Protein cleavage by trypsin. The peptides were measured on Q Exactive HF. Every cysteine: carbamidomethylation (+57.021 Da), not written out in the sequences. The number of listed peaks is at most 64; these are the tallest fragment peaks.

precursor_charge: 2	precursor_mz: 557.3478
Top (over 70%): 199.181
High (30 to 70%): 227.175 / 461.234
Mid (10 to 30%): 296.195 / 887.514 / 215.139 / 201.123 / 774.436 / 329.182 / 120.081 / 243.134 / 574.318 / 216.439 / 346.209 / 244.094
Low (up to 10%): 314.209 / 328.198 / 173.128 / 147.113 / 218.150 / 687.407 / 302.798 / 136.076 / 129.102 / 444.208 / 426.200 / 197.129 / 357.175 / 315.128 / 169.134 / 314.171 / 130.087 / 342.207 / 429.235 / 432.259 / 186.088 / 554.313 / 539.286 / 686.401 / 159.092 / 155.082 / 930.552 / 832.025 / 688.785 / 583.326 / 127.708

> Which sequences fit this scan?
IILSLIDQAK (99%)

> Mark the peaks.
129.102  y1-18
130.087  y1-17
147.113  y1
199.181  a2
201.123  y2-17
218.150  y2
227.175  b2
244.094  int. DQ
296.195  int. ILS-18
314.209  int. ILS
315.128  int. DQA
328.198  y3-18
329.182  y3-17
346.209  y3
357.175  int. IDQ
429.235  int. SLID
444.208  y4-17
461.234  y4
574.318  y5
687.407  y6
774.436  y7
887.514  y8

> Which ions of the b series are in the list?
b2.

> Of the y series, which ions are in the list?
y1, y2, y3, y4, y5, y6, y7 and y8.